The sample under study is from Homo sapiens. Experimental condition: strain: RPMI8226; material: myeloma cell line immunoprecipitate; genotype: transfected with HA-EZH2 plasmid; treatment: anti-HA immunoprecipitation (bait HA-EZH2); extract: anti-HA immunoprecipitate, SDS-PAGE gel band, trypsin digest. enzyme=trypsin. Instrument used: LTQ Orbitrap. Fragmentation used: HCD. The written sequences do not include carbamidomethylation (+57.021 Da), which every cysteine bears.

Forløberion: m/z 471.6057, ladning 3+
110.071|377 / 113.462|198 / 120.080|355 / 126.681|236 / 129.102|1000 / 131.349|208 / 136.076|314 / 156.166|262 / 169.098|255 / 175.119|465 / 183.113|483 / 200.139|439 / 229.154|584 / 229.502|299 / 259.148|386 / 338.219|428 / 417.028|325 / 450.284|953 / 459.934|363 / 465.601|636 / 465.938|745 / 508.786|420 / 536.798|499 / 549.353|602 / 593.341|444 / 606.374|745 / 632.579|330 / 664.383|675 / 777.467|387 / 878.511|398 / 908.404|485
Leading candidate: QVLGHTLDVFKR, almost certain
Mods: none | Calculated monoisotopic mass: 1411.7936 Da | Matched intensity: 51% | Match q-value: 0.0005 | Protein: DNA topoisomerase 3-beta-1 (TOP3B, O95985) | Position in protein: 580-591 | Taxon: Homo sapiens | Neutral mass: 1411.795 Da | Order taken from the database: Q1-V2, G4-H5, F10-K11
Fragment assignments: immonium H (110.071), immonium F (120.080), y1 (175.119), a2 (200.139), b5-H2O(2+) (259.148), y3 (450.284), precursor-H2O(3+) (465.601), precursor-H2O(3+)+i (465.938), y9(2+) (536.798), y4 (549.353), y10(2+) (593.341), y5 (664.383), y6 (777.467), y7 (878.511)